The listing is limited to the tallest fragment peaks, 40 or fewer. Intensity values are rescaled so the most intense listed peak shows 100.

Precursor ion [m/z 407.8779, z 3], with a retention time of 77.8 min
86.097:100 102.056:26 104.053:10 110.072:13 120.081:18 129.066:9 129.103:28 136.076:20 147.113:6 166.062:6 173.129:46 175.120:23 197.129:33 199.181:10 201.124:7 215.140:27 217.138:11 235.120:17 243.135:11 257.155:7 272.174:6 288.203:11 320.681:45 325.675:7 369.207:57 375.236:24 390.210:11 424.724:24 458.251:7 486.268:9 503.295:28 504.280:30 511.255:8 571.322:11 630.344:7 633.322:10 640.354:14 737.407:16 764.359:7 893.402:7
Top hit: SLKEMEESIR (high, 99%)
Modified residues: none
Chemical formula: C50H88N14O19S
Monoisotopic mass: 1220.6071 Da
Share of listed intensity explained: 41%
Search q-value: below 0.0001
Source protein: Glucosidase 2 subunit beta (Prkcsh, O08795)
Protein positions: 376-385
Precursor neutral mass: 1220.612 Da
Labelled peaks:
86.097 → Imm-L/I
173.129 → a2
504.280 → y4
102.056 → Imm-E
375.236 → y3
175.120 → y1
288.203 → y2
104.053 → Imm-M
633.322 → y5
486.268 → y4-18
511.255 → y8(2+)
893.402 → y7
764.359 → y6
201.124 → b2
Likely also present: EILEPHLNTR, charge 3, m/z 407.89; its peaks: b2 243.135, y3 390.210, y4 503.295, y5 640.354, y6 737.407

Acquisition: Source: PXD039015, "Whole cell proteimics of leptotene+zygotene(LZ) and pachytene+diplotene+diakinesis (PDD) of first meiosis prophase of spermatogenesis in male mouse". Taxonomy: Mus musculus. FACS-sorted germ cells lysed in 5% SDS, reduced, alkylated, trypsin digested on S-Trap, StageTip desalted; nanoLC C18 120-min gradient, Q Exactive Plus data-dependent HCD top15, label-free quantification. Proteins were proteolysed with trypsin. MS instrument: Q Exactive Plus | fragmentation: HCD.